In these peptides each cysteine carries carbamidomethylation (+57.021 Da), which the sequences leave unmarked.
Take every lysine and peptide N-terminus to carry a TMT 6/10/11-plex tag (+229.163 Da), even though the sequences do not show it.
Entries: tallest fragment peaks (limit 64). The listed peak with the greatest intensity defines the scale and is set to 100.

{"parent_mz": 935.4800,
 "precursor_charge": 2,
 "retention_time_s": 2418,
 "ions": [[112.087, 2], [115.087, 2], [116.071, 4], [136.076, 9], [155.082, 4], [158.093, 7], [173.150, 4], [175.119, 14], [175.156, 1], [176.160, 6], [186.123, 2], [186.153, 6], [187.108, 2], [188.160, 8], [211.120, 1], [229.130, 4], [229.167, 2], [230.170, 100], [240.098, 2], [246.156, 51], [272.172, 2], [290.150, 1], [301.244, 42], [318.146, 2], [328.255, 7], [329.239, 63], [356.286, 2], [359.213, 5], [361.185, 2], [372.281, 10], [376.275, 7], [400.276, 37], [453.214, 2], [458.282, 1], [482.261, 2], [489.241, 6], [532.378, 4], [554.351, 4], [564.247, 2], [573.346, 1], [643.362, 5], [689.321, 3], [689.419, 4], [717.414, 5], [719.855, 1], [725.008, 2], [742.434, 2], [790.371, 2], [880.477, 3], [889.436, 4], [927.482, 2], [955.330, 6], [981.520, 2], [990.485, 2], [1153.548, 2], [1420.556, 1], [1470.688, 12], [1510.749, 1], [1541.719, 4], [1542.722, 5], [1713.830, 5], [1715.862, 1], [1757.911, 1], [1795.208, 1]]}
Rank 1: VAPGYYTVTAEQDAR
Probability: 99%
Formula: C80[13C]4H129N20[15N]O27 | Monoisotopic mass: 1868.9471 Da | Precursor error: -0.9 ppm | Matched intensity: 80% | Backbone bonds with an ion: 12 of 14 | Organism: Mus musculus | Precursor neutral mass: 1868.945 Da | Residues the ladder does not order: P3-G4, A10-E11
Matched peaks:
175.119: y1
246.156: y2
361.185: y3
489.241: y4
689.321: y6
790.371: y7
889.436: y8
990.485: y9
1153.548: y10
1470.688: y13
1541.719: y14
329.239: b1
400.276: b2
554.351: b4
717.414: b5
880.477: b6
981.520: b7
158.093: y1-NH3
229.130: y2-NH3
301.244: a1
372.281: a2
689.419: a5
155.082: int. PG
318.146: int. PGY
112.087: imm(R-NH3)
136.076: imm(Y)
230.170: intact tag
1542.722: y14 isotope

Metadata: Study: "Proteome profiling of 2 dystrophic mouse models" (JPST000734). The analysed material came from Mus musculus. Recorded for this sample: strain: C57BL/6 background; material: tibialis anterior muscle; health: mixed: healthy and Duchenne muscular dystrophy models; multiplexed genotypes: wild type, mdx, mdx52 (3 mice each); fraction: IEF fraction 41. Digest: trypsin. Instrument used: Q Exactive. Fragmentation used: HCD.